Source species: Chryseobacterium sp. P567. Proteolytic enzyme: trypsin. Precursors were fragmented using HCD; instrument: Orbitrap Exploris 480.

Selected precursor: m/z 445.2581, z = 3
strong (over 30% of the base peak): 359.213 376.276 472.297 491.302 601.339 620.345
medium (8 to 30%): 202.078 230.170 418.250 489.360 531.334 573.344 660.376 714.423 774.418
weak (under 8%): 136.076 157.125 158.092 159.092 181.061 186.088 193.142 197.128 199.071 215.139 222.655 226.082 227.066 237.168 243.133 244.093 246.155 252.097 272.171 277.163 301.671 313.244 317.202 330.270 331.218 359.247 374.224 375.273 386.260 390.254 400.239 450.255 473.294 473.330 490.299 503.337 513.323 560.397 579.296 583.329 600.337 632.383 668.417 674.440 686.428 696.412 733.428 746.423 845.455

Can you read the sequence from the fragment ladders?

A neutral mass of 1332.752 Da follows from the precursor at m/z 445.2581 with charge 3+.

y series, C-terminal residue first, counted from water plus a proton (19.018):
y1 376.276: +357.258 = K(+229.16)
y2 491.302: +115.026 = D
y3 620.345: +129.043 = E
y4 733.428: +113.083 = L/I
MH+ - last y ion: 600.33 = unidentified residues

b ladder, starting at 1.007 for a proton, read from the N-terminus:
b1 359.213: +358.206 = E with the terminal +229.16
b2 472.297: +113.084 = L/I
b3 601.339: +129.042 = E
b4 714.423: +113.084 = L/I
Subtracting water and the last b ion from MH+: 601.33 = unidentified residues

The matching sequence is [TMT6plex]-EIELEDK[TMT6plex], which has a calculated mass of 1332.754 Da. The steps do not tell L from I, so the letters chosen there are not shown by the ladders.

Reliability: 98%
Annotated peaks:
m/z 376.276: y1
m/z 491.302: y2
m/z 246.155: y2++
m/z 620.345: y3
m/z 733.428: y4
m/z 359.213: b1
m/z 472.297: b2
m/z 601.339: b3
m/z 714.423: b4
m/z 359.247: y1-NH3
m/z 473.294: y2-H2O
m/z 301.671: y3-H2O++
m/z 583.329: b3-H2O
m/z 696.412: b4-H2O
m/z 331.218: a1
m/z 573.344: a3
m/z 686.428: a4
m/z 215.139: IE-CO internal
m/z 243.133: IE internal
m/z 230.170: whole tag